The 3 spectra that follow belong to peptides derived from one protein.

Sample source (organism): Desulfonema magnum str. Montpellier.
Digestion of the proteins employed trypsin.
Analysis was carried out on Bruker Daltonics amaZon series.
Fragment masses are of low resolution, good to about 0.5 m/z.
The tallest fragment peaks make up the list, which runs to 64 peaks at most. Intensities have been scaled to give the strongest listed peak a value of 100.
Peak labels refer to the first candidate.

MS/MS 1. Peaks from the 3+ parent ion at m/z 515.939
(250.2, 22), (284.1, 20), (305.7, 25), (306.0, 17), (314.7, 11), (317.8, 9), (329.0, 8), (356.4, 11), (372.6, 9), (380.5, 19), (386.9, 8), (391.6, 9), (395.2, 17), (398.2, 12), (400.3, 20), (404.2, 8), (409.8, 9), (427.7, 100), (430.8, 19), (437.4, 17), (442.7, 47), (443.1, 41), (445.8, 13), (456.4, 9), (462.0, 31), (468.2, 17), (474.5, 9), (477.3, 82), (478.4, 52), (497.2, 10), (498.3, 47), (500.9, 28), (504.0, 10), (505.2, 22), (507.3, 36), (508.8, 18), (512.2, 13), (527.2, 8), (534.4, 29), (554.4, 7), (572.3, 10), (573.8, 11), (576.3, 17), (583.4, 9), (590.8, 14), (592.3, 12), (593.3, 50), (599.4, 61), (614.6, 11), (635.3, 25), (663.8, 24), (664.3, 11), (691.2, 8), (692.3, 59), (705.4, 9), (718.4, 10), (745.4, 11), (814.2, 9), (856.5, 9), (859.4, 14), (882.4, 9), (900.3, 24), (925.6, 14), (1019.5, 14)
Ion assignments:
400.3,y3
427.7,y7^2
477.3,y8^2
599.4,y10^2
663.8,y11^2
442.7,y11^3
462.0,y12^3
593.3,b5
395.2,b7^2
573.8,b10^2
576.3,b5-NH3
692.3,b6 or y12^2
Interpretation: YGKEDVPEEVKPR (prob. 0.99)

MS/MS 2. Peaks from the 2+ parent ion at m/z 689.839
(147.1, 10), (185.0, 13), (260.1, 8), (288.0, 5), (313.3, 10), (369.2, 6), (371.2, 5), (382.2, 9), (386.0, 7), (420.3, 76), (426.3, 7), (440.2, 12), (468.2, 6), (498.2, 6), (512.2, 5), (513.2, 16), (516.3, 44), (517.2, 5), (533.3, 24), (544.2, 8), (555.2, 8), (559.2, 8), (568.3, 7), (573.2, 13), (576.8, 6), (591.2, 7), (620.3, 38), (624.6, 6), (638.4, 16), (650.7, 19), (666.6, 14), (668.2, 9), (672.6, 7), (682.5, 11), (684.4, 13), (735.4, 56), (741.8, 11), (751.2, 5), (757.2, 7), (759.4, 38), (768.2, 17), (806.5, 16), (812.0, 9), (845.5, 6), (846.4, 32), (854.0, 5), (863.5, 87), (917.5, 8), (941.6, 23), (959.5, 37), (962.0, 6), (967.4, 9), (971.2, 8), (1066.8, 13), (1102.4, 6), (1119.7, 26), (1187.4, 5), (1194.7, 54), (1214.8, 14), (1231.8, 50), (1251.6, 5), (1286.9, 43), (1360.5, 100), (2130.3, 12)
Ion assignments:
147.1,y1
260.1,y2
420.3,y3
533.3,y4
620.3,y5
735.4,y6
806.5,y7
863.5,y8
1194.7,y11
185.0,b2
516.3,b5
573.2,b6
759.4,b8
846.4,b9
959.5,b10
1119.7,b11
845.5,y8-H2O
555.2,b6-H2O
941.6,b10-H2O
1102.4,b11-NH3
517.2,b5 iso1
Interpretation: ALEAMGADSIC[Carbamidomethyl]IK (prob. 0.99)

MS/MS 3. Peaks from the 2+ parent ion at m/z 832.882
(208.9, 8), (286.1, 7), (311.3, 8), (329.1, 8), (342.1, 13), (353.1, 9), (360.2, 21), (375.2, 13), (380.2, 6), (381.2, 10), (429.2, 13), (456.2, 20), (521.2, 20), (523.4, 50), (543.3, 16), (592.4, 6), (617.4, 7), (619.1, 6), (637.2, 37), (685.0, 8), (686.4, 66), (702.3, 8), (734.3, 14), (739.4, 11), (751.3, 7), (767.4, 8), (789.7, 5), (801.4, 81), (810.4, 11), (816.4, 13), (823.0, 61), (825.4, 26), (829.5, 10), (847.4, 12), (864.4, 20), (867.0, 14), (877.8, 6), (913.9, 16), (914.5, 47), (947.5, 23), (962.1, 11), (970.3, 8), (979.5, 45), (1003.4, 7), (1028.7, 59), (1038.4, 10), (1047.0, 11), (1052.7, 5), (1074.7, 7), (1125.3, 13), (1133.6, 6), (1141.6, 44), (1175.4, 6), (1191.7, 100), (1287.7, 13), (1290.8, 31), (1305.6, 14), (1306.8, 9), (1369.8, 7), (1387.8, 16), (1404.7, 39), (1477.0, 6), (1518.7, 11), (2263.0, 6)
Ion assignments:
360.2,y3
523.4,y4
686.4,y5
801.4,y6
914.5,y7
1028.7,y8
1191.7,y9
1290.8,y10
767.4,y13^2
375.2,b4
637.2,b6
751.3,b7
864.4,b8
979.5,b9
1305.6,b11
1404.7,b12
1518.7,b13
456.2,b5-H2O
734.3,b7-NH3
847.4,b8-NH3
1287.7,b11-H2O
1387.8,b12-NH3
1306.8,b11 iso1
Interpretation: MGGEVYNLDYYVNK (prob. 0.99)

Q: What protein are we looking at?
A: Pyruvate carboxylase subunit B, PycB-like (dnm_059070, A0A975GQF6).

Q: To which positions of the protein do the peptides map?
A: MGGEVYNLDYYVNK (173-186), ALEAMGADSICIK (189-201), YGKEDVPEEVKPR (479-491).

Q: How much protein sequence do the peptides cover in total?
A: The peptides cover 40 of the 689 residues, i.e. 6%.